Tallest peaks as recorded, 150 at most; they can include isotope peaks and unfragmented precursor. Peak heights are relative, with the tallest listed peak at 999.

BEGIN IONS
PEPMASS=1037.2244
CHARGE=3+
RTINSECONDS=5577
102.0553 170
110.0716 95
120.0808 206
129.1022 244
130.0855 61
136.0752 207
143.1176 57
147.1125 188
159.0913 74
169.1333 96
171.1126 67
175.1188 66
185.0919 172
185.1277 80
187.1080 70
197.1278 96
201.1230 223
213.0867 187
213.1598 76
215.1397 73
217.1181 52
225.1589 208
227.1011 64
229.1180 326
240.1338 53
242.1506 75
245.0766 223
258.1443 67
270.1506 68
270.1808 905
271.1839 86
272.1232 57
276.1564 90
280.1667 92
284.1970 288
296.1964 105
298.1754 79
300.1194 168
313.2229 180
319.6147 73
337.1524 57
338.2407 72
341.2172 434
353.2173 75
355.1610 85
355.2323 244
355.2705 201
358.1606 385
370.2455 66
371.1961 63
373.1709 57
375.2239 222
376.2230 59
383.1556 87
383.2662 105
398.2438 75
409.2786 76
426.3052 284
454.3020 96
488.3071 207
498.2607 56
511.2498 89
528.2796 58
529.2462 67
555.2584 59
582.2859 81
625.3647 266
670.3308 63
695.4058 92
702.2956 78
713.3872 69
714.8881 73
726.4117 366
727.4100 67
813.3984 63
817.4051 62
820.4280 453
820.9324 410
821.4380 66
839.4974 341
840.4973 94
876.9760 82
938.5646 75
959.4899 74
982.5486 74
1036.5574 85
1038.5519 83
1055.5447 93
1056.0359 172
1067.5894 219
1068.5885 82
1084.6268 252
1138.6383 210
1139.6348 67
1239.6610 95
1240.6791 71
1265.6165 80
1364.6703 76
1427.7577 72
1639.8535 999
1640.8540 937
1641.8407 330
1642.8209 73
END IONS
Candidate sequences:
* VGILAGTTTSVLDELPDSTTAEVLTHIVEK, 99%
Molecular formula: C136H229N33O49
Theoretical neutral mass: 3108.6442 Da
Mass error: +2.3 ppm
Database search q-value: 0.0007
Source protein: Cytosolic Fe-S cluster assembly factor Nubp2 homolog (Nubp2, Q9VPD2)
Position in protein: 224-253
Taxon: Drosophila melanogaster
Neutral mass: 3108.651 Da
Order taken from the database: V1-I3, G6-V11, L12-E14, P16-D17, S18-T20, A21-E22
Annotated peaks:
- 1639.8535: y15+
- 1640.8540: y15+ M+1
- 270.1808: b3+
- 820.4280: y15++
- 820.9324: y15++ M+1
- 358.1606: int. LDE
- 726.4117: y6+
- 839.4974: y7+
- 229.1180: int. LD
- 284.1970: int. GIL
- 426.3052: a5+
- 625.3647: y5+
- 355.2323: int. GILA
- 129.1022: a2+
- 201.1230: int. LD-CO
- 245.0766: int. DE
- 375.2239: y3+
- 1138.6383: y10+
- 488.3071: y4+
- 355.2705: a4+
- 147.1125: y1+
- 213.0867: int. PD
- 185.0919: int. PD-CO
- 102.0553: imm. E
- 300.1194: int. PDS
- 383.2662: b4+
- 197.1278: int. LT-H2O
- 454.3020: b5+
- 110.0716: imm. H
- 840.4973: y7+ M+1
- 1055.5447: y19++
- 695.4058: b8-H2O+
- 276.1564: y2+
- 271.1839: b3+ M+1
- 876.9760: y16++
- 185.1277: int. LA
- 213.1598: int. VL
- 242.1506: int. LAG
- 938.5646: y8+
- 982.5486: b11-H2O+
- 215.1397: int. LT
- 1427.7577: y13+
- 187.1080: int. SV
- 727.4100: y6+ M+1
- 1139.6348: y10+ M+1
- 171.1126: int. GI
- 258.1443: y2-H2O+
- 821.4380: y15++ M+2
- 130.0855: y1-NH3+
- 143.1176: int. GI-CO

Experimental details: The sample was taken from Drosophila melanogaster. Proteolysis: trypsin. Instrument = Q Exactive; fragmentation = HCD.